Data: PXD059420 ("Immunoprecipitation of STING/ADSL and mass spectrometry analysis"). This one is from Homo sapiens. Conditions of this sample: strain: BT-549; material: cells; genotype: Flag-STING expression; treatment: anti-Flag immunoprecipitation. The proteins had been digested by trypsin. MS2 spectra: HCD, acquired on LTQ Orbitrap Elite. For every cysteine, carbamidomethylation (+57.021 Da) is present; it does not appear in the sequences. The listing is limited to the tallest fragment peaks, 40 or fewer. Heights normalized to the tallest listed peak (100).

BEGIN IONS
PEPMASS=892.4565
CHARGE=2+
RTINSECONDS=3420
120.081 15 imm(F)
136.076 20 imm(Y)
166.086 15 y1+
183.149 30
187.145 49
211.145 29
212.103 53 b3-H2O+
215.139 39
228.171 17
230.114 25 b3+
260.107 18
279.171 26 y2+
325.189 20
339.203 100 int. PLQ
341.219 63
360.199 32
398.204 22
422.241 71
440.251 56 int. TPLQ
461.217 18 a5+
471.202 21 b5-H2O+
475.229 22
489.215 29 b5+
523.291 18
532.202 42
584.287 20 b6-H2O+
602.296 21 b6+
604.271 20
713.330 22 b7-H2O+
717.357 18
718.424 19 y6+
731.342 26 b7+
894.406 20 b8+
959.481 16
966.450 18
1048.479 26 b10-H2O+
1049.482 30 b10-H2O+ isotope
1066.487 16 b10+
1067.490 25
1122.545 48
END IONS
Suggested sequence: AGTCVLEYATPLQTLF, probability 99%
Modifications: only the fixed ones
Monoisotopic mass: 1782.8862 Da
Explained intensity: 48%
Cleavages seen: 8 of 15
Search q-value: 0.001
Protein: Stimulator of interferon genes protein (STING1, Q86WV6)
Position in protein: 254-269
Organism: Homo sapiens
Termini: one end was not made by the enzyme
Residues whose order the peaks leave open: A1-T3, C4-V5, A9-T10, P11-T14